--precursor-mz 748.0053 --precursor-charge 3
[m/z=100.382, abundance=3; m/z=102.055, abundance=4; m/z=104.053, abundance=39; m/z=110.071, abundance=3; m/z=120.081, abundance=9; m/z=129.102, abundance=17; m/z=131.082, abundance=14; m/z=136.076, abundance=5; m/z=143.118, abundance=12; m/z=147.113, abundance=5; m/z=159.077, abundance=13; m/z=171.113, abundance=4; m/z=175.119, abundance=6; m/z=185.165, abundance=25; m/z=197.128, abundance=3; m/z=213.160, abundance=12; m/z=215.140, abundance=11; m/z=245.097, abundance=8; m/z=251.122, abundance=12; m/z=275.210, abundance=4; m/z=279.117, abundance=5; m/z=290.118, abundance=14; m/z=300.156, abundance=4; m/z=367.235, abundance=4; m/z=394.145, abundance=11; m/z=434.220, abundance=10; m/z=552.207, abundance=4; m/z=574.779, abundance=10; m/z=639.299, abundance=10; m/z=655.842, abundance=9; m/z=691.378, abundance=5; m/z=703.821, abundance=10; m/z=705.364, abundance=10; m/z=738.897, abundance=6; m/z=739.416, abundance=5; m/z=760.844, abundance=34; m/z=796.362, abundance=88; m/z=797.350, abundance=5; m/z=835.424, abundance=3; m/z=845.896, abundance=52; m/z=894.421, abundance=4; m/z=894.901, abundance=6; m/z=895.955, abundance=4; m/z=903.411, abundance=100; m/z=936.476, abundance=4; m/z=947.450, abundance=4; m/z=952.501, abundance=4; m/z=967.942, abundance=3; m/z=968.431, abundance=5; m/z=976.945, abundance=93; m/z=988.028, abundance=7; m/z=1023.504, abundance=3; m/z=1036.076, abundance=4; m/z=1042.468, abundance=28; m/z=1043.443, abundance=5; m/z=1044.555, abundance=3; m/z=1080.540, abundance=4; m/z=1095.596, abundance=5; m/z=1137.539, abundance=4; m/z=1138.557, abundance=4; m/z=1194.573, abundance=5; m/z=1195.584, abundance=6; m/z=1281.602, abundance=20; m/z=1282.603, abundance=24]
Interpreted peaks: 903.411 = y16++, 976.945 = y17++, 796.362 = y14++, 845.896 = y15++, 104.053 = Imm-M, 760.844 = y13++, 1042.468 = y18++, 131.082 = a2, 290.118 = b3, 159.077 = b2, 251.122 = internal MF-CO, 143.118 = internal VA-CO, 394.145 = internal MFD, 639.299 = y11++, 703.821 = y12++, 434.220 = y3, 574.779 = y10++, 120.081 = Imm-F, 894.901 = y16-NH3++, 175.119 = y1, 279.117 = internal MF, 968.431 = y17-NH3++, 171.113 = internal VA, 102.055 = Imm-E, 300.156 = internal EGL, 967.942 = y17-H2O++
Best match: SAMFDVANEEGLASDRDQMR
How sure: confident, 99%
Competing matches: none close
Chemical formula: C90H144N28O35S2 | Monoisotopic mass: 2240.9790 Da | Share of listed intensity explained: 70% | Protein: Adenylate kinase (adkA, Q6LYG0) | Cleavage: one end was not made by the enzyme | Residues whose order the peaks leave open: S1-A2, G11-D17, Q18-M19

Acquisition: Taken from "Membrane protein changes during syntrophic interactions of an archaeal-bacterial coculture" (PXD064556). The study's record names Nitratidesulfovibrio vulgaris str. Hildenborough and Methanococcus maripaludis S2. Conditions of this sample: treatment: monoculture; material: whole cells; medium: CCMA medium, anaerobic, 37 °C; time: stationary phase. Digestion of the proteins employed trypsin. Note that the data were acquired on Orbitrap Exploris 480 with HCD fragmentation.